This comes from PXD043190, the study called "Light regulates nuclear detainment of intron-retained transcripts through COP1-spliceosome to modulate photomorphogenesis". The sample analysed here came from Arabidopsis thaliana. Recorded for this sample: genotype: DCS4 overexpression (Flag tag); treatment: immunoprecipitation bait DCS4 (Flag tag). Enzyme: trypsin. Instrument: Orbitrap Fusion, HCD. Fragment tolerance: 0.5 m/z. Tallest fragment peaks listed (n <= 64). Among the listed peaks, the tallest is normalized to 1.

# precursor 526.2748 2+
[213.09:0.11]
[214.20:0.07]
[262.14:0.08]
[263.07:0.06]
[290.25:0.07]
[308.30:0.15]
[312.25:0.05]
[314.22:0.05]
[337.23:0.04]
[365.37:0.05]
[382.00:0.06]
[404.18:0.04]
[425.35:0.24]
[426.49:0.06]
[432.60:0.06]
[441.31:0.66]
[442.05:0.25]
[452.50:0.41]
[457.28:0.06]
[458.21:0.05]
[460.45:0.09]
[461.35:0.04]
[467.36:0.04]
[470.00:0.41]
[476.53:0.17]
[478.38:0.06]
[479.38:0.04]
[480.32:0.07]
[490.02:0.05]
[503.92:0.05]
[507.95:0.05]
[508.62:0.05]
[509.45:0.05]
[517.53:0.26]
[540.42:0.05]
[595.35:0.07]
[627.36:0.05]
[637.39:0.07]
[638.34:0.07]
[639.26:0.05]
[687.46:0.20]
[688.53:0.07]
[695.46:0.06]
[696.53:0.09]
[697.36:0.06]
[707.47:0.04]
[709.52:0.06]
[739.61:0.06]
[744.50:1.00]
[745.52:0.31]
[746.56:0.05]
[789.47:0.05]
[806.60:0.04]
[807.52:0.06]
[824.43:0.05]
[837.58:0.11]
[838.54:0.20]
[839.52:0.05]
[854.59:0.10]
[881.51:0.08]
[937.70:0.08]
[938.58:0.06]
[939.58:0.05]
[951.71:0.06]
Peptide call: IGHGFDLHR
Match probability: 99%
Theoretical neutral mass: 1050.5359 Da
Intensity explained: 51%
Backbone bonds with an ion: 7 of 8
Precursor neutral mass: 1050.535 Da
Labelled peaks:
y2 312.25
y3 425.35
y4 540.42
y5 687.46
y6 744.50
y7 881.51
y7++ 441.31
y8++ 470.00
b3 308.30
b4 365.37
b6 627.36
b3-H2O 290.25
a4 337.23
p-H2O++ 517.53
y3 iso1 426.49
y5 iso1 688.53
y6 iso1 745.52